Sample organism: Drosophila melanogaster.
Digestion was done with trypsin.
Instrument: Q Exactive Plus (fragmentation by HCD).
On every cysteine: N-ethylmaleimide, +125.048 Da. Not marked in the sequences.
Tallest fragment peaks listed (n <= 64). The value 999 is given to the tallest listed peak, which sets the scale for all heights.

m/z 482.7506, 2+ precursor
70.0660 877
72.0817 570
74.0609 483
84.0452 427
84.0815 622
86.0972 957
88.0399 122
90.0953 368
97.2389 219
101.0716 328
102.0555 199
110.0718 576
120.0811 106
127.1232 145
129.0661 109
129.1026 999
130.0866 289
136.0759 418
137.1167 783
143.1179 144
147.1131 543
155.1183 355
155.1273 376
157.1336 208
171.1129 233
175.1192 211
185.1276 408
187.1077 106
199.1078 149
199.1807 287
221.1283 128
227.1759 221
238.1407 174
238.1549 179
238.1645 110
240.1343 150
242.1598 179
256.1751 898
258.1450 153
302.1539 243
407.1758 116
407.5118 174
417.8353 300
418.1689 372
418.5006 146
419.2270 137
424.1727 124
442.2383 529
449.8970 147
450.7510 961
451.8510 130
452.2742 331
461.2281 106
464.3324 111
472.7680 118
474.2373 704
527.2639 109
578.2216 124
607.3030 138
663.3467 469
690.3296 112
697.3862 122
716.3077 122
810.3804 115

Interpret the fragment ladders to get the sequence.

The neutral mass of the precursor (m/z 482.7506, 2+) is 963.487 Da.

y ladder, read from the C-terminal end, beginning with water plus a proton (19.018):
y1 147.1131: +128.0953 = K
y ion 663.3467: +516.2336 = an unassigned stretch
y ion 810.3804: +147.0337 = M(+15.99)
Delta (MH+ - last y): 154.11 = K with the terminal +26.02

From the N-terminus, the b series, with one proton (1.007) as its origin:
b1 155.1183: +154.1110 = K with the terminal +26.02
b2 302.1539: +147.0356 = M(+15.99)
b4 527.2639: +225.1100 = perhaps P + Q (order unknown)
b5 690.3296: +163.0657 = Y
From: last b ion; to: whole peptide (MH+ - H2O); difference: 256.15 = perhaps K + Q (order unknown)

Across the two ladders, b 690.3296 to the complement of y 147.1131: 128.06 = Q

Partial sequence: (+26)-KM(ox)<225.1100>YQK.

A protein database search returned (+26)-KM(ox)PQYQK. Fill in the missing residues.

225.1100 = PQ (calculated 225.111)
Peptide mass: 963.485 Da (calculated).

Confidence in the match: probable, 85%
Fragment annotation: 129.1026 y(1)-18; 450.7510 precursor-64^2; 70.0660 imm P; 474.2373 precursor-17^2; 84.0815 imm K-17; 147.1131 y(1); 663.3467 y(5); 84.0452 imm Q-17; 136.0759 imm Y; 155.1183 b(1); 101.0716 imm Q; 130.0866 y(1)-17; 302.1539 b(2); 238.1549 b(2)-64; 258.1450 y(2)-17; 127.1232 a(1); 810.3804 y(6); 690.3296 b(5); 527.2639 b(4)